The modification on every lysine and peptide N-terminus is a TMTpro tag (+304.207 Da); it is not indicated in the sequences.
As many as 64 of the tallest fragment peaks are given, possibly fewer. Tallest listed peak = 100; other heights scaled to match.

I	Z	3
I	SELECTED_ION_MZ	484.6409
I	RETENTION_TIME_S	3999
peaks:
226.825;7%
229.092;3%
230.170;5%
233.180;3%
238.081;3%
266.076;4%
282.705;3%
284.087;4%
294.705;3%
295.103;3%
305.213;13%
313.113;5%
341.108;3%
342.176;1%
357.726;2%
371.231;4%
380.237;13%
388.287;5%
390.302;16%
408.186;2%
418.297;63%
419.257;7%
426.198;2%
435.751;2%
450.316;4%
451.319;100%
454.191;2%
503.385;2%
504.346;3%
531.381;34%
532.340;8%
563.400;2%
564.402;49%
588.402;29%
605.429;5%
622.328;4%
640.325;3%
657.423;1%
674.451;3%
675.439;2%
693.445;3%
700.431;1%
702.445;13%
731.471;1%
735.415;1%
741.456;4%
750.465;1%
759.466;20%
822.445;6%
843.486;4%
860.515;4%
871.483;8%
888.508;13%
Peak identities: 451.319 is y1 | 564.402 is y2 | 282.705 is y2²⁺ | 693.445 is y3 | 750.465 is y4 | 418.297 is b1 | 531.381 is b2 | 588.402 is b3 | 702.445 is b4 | 759.466 is b5 | 888.508 is b6 | 675.439 is y3-H2O | 741.456 is b5-H2O | 871.483 is b6-NH3 | 390.302 is a1 | 503.385 is a2 | 674.451 is a4 | 731.471 is a5 | 860.515 is a6 | 229.092 is internal-GNG | 342.176 is internal-LGNG | 305.213 is intact tag
Ranking:
1. ILGNGELK [confident, 99%]
Calculated monoisotopic mass: 1450.9005 Da
Error: +0.3 ppm
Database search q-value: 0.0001
Source protein: Large ribosomal subunit protein uL15 (rplO, Q6MJ31)
Residues: 109-116
Protein's organism: Bdellovibrio bacteriovorus
Measured neutral mass: 1450.901 Da

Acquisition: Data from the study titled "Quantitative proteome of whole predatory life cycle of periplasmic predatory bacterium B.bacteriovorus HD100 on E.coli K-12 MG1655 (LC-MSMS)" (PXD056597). The sample under study is from Bdellovibrio bacteriovorus HD100. Experimental condition: strain: HD100 and K-12 MG1655; material: cell pellet; genotype: wild type; medium: Ca/HEPES buffer. Enzymatic digestion was performed using trypsin. What were the spectra measured on? Orbitrap Fusion Lumos.